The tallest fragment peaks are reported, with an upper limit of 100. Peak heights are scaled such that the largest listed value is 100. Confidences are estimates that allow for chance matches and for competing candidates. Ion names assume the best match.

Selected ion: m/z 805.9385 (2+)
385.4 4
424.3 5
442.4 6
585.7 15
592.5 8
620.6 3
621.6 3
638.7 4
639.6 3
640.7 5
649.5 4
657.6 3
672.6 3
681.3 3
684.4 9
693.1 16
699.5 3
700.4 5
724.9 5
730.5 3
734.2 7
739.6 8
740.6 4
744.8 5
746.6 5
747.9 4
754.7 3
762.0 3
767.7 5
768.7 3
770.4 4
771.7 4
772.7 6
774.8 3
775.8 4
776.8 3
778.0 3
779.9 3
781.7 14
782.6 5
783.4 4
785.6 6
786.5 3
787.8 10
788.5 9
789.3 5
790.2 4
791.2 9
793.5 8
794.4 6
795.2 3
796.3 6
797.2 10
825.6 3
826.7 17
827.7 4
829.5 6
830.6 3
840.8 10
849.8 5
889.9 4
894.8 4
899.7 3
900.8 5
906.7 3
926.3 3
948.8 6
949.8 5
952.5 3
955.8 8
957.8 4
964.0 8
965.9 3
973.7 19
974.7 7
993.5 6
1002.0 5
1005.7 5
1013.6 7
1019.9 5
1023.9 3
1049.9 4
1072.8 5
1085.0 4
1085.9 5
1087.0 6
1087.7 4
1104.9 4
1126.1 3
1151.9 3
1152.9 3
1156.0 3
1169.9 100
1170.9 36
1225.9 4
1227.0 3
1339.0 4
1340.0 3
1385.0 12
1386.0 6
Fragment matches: 592.5 -> y4, 739.6 -> y5 +F, 826.7 -> y6 +S, 973.7 -> y7 +F, 1072.8 -> y8 +V, 1169.9 -> y9 +P, 585.7 -> y9++, 1385.0 -> y11 +SQ, 693.1 -> y11++, 442.4 -> b4, 638.7 -> b6 +PV, 785.6 -> b7 +F, 385.4 -> y3-NH3, 955.8 -> y7-H2O, 620.6 -> b6-H2O, 621.6 -> b6-NH3, 767.7 -> b7-H2O, 797.2 -> precursor-H2O++, 740.6 -> y5 isotope, 786.5 -> b7 isotope, 827.7 -> y6 isotope, 974.7 -> y7 isotope, 1170.9 -> y9 isotope, 1386.0 -> y11 isotope
Likeliest peptide: LISQPVFSFW(+3.99)LNR
Estimated confidence: fairly confident
Other candidates: n/a
PTMs: oxidation to kynurenine on W10; Formula: C77H115N19O19; Intensity explained: 47%; Backbone bonds with an ion: 7 of 12; Precursor neutral mass: 1609.862 Da; Order taken from the database: S3-Q4, W10-R13

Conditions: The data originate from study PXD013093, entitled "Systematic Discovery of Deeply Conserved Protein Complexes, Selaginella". The biological material was derived from Selaginella moellendorffii. The peptides come from proteins digested with trypsin. Acquisition instrument: Orbitrap Fusion Lumos. Low-resolution MS/MS; allow 0.5 m/z on fragment masses.